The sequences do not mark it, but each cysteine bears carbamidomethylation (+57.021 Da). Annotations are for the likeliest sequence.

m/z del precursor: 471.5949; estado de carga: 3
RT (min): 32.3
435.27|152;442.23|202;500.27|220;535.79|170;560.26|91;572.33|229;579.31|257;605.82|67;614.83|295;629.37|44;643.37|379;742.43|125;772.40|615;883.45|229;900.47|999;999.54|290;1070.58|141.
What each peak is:
435.27	y_3 +FLR
572.33	y_4 +H
643.37	y_5 +A
900.47	y_7 +QE
999.54	y_8 +V
500.27	y_8^2
1070.58	y_9 +A
535.79	y_9^2
579.31	y_10^2 +S
614.83	y_11^2 +A
883.45	y_7-17
442.23	y_7-17^2
605.82	y_11-18^2
Candidate peptides:
1. AIASAVQEAHFLR (prob. 99%)
Mods: none
Matched intensity: 81%
Cleavages seen: 8 of 12
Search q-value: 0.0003
Observed mass: 1411.763 Da
Stretches of unproven order: A1-I2, Q7-E8, F11-R13

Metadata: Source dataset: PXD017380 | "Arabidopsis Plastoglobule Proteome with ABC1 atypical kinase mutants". Organism(s): Arabidopsis thaliana. enzyme=trypsin. The instrument in this experiment was Q Exactive.